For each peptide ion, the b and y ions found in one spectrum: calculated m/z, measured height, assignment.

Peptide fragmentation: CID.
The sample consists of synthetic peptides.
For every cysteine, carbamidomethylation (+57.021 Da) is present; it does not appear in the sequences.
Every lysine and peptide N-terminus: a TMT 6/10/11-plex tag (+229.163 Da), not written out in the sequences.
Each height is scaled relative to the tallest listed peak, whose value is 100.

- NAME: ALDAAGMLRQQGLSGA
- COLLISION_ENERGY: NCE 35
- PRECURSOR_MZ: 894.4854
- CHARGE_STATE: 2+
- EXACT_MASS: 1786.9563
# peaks
• 529.318 100 <b3>
• 1259.652 80 <y13>
• 849.962 71 <b15++>
• 777.935 53 <b13++>
• 859.455 48 <b7>
• 821.451 36 <b14++>
• 671.393 21 <b5>
• 1117.578 18 <y11>
• 692.882 17 <b11++>
• 600.355 15 <b4>
• 728.414 15 <b6>
• 414.291 14 <b2>
• 1188.615 14 <y12>
• 721.393 13 <b12++>
• 816.432 13 <y8>
• 972.539 13 <b8>
• 1374.679 13 <y14>
• 301.207 11 <b1>
• 1487.763 9 <y15>
• 564.823 7 <b9++>
• 929.516 7 <y9>
• 1128.640 7 <b9>
• 628.853 6 <b10++>
• 530.782 5 <y10++>
• 744.385 4 <y15++>
• 1060.557 4 <y10>
• 1256.698 3 <b10>
• 1384.757 3 <b11>
• 630.330 2 <y13++>
• 660.331 2 <y7>
• 687.843 2 <y14++>
• 404.214 1 <y5>
• 408.720 1 <y8++>
• 532.273 1 <y6>
• 1554.862 1 <b13>
//

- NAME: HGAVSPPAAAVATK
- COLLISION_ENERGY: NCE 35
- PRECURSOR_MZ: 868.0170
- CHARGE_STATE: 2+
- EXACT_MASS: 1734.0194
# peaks
• 1054.646 100 <y9>
• 1141.678 63 <y10>
• 594.356 47 <b4>
• 681.388 38 <b5>
• 495.288 37 <b3>
• 1368.805 23 <y13>
• 548.361 19 <y3>
• 1240.746 19 <y11>
• 789.503 18 <y6>
• 376.276 14 <y1>
• 367.229 13 <b1>
• 477.323 13 <y2>
• 718.466 12 <y5>
• 957.593 12 <y8>
• 1187.673 12 <b11>
• 424.251 11 <b2>
• 647.429 11 <y4>
• 1258.711 9 <b12>
• 1311.783 9 <y12>
• 1017.568 8 <b9>
• 473.769 6 <b8++>
• 1088.605 6 <b10>
• 527.827 4 <y9++>
• 544.806 4 <b10++>
• 778.441 4 <b6>
• 946.531 3 <b8>
• 1359.758 3 <b13>
• 509.288 2 <b9++>
• 656.395 2 <y12++>
• 680.383 2 <b13++>
• 860.540 2 <y7>
• 629.859 1 <b12++>
• 875.494 1 <b7>
//

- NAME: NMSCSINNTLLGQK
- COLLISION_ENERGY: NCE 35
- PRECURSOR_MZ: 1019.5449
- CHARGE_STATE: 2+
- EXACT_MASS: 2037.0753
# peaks
• 561.356 100 <y3>
• 1002.615 100 <y7>
• 674.440 77 <y4>
• 562.286 73 <b3>
• 1116.657 47 <y8>
• 1477.734 46 <b11>
• 809.348 41 <b5>
• 376.276 38 <y1>
• 787.524 37 <y5>
• 888.572 34 <y6>
• 475.254 32 <b2>
• 1364.650 27 <b10>
• 344.213 26 <b1>
• 922.432 25 <b6>
• 722.316 24 <b4>
• 1036.475 24 <b7>
• 1251.566 19 <b9>
• 504.334 18 <y2>
• 1316.774 10 <y10>
• 1150.518 9 <b8>
• 1229.741 9 <y9>
• 1662.814 8 <b13>
• 1476.804 7 <y11>
• 782.422 6 <y12++>
• 1534.755 5 <b12>
• 1563.836 5 <y12>
• 1694.877 3 <y13>
• 558.832 2 <y8++>
• 501.811 1 <y7++>
//

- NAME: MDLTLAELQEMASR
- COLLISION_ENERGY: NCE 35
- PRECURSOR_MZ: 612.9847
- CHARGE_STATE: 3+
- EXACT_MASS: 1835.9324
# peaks
• 721.330 100 <y6>
• 593.271 89 <y5>
• 1003.533 73 <b7>
• 464.229 66 <y4>
• 333.188 57 <y3>
• 803.453 52 <b5>
• 262.151 50 <y2>
• 690.369 30 <b4>
• 834.414 27 <y7>
• 874.491 27 <b6>
• 517.750 18 <y9++>
• 417.711 16 <y7++>
• 589.322 16 <b3>
• 963.456 16 <y8>
• 1116.617 16 <b8>
• 361.211 7 <b1>
• 482.232 7 <y8++>
• 574.292 7 <y10++>
• 1034.494 7 <y9>
• 175.119 5 <y1>
• 476.238 5 <b2>
• 624.816 2 <y11++>
• 738.872 2 <y13++>
• 1244.676 2 <b9>
//

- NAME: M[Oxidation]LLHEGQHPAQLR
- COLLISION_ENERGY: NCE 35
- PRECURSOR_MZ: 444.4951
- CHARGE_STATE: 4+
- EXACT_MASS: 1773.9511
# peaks
• 429.230 100 <y11+++>
• 596.311 43 <b8++>
• 586.800 16 <y10++>
• 584.352 15 <y5>
• 416.262 11 <y3>
• 487.299 10 <y4>
• 518.270 10 <y9++>
• 527.781 10 <b7++>
• 370.720 5 <b4++>
• 490.290 5 <b2>
• 603.374 4 <b3>
• 377.206 3 <b1>
• 435.241 3 <b5++>
• 288.203 2 <y2>
• 292.679 2 <y5++>
• 361.209 2 <y6++>
• 453.749 2 <y8++>
• 496.592 2 <b11+++>
• 175.119 1 <y1>
• 430.227 1 <b9+++>
• 1054.555 1 <b7>
//

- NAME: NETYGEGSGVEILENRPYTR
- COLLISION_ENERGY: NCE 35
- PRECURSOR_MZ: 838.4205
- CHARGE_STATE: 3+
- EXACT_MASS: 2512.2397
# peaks
• 806.427 100 <y6>
• 795.915 36 <y14++>
• 1021.003 36 <y18++>
• 536.283 30 <y4>
• 989.489 28 <b16++>
• 581.322 26 <y9++>
• 923.431 25 <b6>
• 403.717 20 <y6++>
• 888.947 18 <y16++>
• 737.367 17 <b4>
• 970.479 17 <y17++>
• 1170.071 16 <b19++>
• 1124.506 15 <b9>
• 473.256 14 <b2>
• 794.388 14 <b5>
• 574.303 13 <b3>
• 1352.617 13 <b11>
• 1085.524 11 <y19++>
• 1161.637 11 <y9>
• 1067.484 8 <b8>
• 980.452 7 <b7>
• 344.213 6 <b1>
• 723.889 6 <y12++>
• 1223.574 6 <b10>
• 1119.547 5 <b18++>
• 1707.828 5 <b14>
• 767.405 4 <y13++>
• 692.384 3 <y5>
• 860.437 3 <y15++>
• 1048.553 3 <y8>
• 1465.701 3 <b12>
• 645.844 2 <y10++>
• 695.378 2 <y11++>
• 935.469 2 <y7>
• 1578.785 2 <b13>
• 346.696 1 <y5++>
• 439.230 1 <y3>
• 468.238 1 <y7++>
//

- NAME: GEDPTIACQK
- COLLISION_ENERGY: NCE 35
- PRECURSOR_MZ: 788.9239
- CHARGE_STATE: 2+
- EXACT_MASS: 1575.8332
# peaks
• 1046.587 100 <y7>
• 531.261 84 <b3>
• 735.402 12 <y4>
• 416.234 8 <b2>
• 664.365 6 <y3>
• 1161.614 5 <y8>
• 376.276 4 <y1>
• 729.362 4 <b5>
• 842.446 4 <b6>
• 504.334 3 <y2>
• 848.486 3 <y5>
• 913.483 3 <b7>
• 1201.572 3 <b9>
• 949.534 1 <y6>
• 1073.513 1 <b8>
//

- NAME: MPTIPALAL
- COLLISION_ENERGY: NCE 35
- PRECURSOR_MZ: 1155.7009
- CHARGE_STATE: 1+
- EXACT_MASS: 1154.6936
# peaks
• 672.395 100 <b4>
• 1024.606 70 <b8>
• 953.569 47 <b7>
• 795.497 31 <y8>
• 559.311 17 <b3>
• 840.485 17 <b6>
• 361.211 13 <b1>
• 484.313 13 <y5>
• 597.397 3 <y6>
• 769.448 3 <b5>
• 458.263 2 <b2>
//

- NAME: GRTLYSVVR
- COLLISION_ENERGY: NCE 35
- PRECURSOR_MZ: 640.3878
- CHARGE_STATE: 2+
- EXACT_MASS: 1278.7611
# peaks
• 1105.657 100 <b8>
• 553.332 78 <b8++>
• 623.351 78 <y5>
• 837.483 43 <y7>
• 503.798 36 <b7++>
• 1006.588 28 <b7>
• 230.648 21 <y4++>
• 443.293 19 <b2>
• 736.435 15 <y6>
• 454.264 13 <b6++>
• 820.488 10 <b5>
• 907.520 10 <b6>
• 460.288 9 <y4>
• 497.296 8 <y8++>
• 544.340 8 <b3>
• 657.424 7 <b4>
• 993.584 6 <y8>
• 410.748 5 <b5++>
• 274.187 4 <y2>
• 287.192 4 <b1>
• 329.216 3 <b4++>
• 373.256 3 <y3>
• 419.245 2 <y7++>
//

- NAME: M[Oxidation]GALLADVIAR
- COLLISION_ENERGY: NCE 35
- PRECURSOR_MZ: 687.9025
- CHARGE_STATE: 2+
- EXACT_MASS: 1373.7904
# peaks
• 458.309 100 <y4>
• 917.496 51 <b7>
• 644.373 29 <y6>
• 499.803 21 <y10++>
• 998.599 18 <y10>
• 471.293 12 <y9++>
• 1016.565 12 <b8>
• 870.541 10 <y8>
• 618.348 9 <b4>
• 731.432 9 <b5>
• 802.469 9 <b6>
• 1200.686 9 <b10>
• 505.264 8 <b3>
• 359.240 6 <y3>
• 377.206 6 <b1>
• 573.336 6 <y5>
• 757.457 6 <y7>
• 1129.649 6 <b9>
• 435.774 4 <y8++>
• 941.578 4 <y9>
• 322.690 3 <y6++>
• 287.171 1 <y5++>
• 434.227 1 <b2>
//

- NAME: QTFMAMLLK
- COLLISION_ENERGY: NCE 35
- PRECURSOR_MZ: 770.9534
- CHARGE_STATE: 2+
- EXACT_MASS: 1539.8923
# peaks
• 376.276 100 <y1>
• 939.463 86 <b6>
• 808.422 83 <b5>
• 1183.678 83 <y8>
• 1052.547 82 <b7>
• 733.484 79 <y4>
• 804.521 77 <y5>
• 737.385 76 <b4>
• 489.360 70 <y2>
• 935.562 68 <y6>
• 1165.631 62 <b8>
• 602.444 61 <y3>
• 606.345 58 <b3>
• 358.229 54 <b1>
• 1082.630 49 <y7>
• 459.276 32 <b2>
• 468.285 6 <y6++>
• 541.819 1 <y7++>
• 592.343 1 <y8++>
//

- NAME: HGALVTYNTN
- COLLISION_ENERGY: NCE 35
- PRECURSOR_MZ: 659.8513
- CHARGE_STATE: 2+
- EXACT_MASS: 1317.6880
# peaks
• 593.825 100 <b9++>
• 707.440 53 <b5>
• 543.301 43 <b8++>
• 808.488 26 <b6>
• 971.551 25 <b7>
• 612.262 21 <y5>
• 608.372 19 <b4>
• 495.288 11 <b3>
• 1085.594 10 <b8>
• 511.215 7 <y4>
• 348.151 5 <y3>
• 367.229 5 <b1>
• 404.748 5 <b6++>
• 486.279 5 <b7++>
• 234.108 4 <y2>
• 711.331 4 <y6>
• 824.415 3 <y7>
• 354.224 2 <b5++>
• 952.473 2 <y9>
• 895.452 1 <y8>
//